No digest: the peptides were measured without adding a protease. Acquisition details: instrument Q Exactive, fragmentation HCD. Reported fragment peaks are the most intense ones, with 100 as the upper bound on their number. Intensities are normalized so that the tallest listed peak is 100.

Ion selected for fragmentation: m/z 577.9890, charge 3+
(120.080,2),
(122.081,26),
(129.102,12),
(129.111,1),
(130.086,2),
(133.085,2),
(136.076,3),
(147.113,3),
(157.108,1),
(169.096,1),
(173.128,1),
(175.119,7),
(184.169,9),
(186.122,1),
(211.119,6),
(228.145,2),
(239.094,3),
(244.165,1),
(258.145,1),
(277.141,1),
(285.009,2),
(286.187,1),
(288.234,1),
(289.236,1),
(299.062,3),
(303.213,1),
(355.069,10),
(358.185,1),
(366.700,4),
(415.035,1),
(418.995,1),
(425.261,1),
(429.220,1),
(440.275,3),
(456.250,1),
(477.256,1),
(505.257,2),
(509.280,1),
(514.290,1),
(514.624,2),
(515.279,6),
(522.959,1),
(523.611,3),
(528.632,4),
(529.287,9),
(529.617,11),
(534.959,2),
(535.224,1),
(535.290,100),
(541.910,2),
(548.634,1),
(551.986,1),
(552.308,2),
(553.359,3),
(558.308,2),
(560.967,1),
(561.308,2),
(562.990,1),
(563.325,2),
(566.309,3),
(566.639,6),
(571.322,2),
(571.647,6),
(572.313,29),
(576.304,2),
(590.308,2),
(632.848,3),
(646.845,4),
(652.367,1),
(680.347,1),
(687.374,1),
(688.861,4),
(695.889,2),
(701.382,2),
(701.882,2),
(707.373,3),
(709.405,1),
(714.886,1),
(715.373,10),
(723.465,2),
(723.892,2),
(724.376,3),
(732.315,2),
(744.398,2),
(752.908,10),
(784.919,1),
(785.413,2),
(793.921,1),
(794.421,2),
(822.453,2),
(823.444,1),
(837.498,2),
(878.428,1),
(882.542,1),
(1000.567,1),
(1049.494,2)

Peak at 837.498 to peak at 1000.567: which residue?
Observed 163.069, residue mass 163.063, matched to tyrosine (Y).

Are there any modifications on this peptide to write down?
No, there is none to report.

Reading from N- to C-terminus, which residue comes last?
Lysine, K.

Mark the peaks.
mz,ion
147.113,y_1 +K
303.213,y_2 +R
440.275,y_3 +H
553.359,y_4 +I
723.465,y_6 +GL
837.498,y_7 +N
1000.567,y_8 +Y
652.367,y_10++ +FR
695.889,y_11++ +S
752.908,y_12++ +N
228.145,b_2 +AR
429.220,b_4 +NS
366.700,b_6++ +FR
505.257,b_8++ +YN
590.308,b_10++ +GL
646.845,b_11++ +I
715.373,b_12++ +H
129.102,y_1-H2O
130.086,y_1-NH3
286.187,y_2-NH3
687.374,y_11-NH3++
744.398,y_12-NH3++
822.453,y_13-NH3++
211.119,b_2-NH3
358.185,b_6-NH3++
878.428,b_7-NH3
1049.494,b_9-NH3
784.919,b_13-NH3++
572.313,parent-NH3+++
120.080,immonium F
136.076,immonium Y

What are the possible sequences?
ARNSFRYNGLIHRK - 99%

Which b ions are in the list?
b2, b4, b6, b8, b10, b11 and b12.

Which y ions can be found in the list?
y1, y2, y3, y4, y6, y7, y8, y10, y11 and y12.

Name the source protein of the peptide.
Large ribosomal subunit protein eL28 (RPL28, P46779), residues 34 to 47.

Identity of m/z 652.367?
The peak at m/z 652.367 is the ion y_10++, which here means the last 10 residues (FRYNGLIHRK), charge 2+.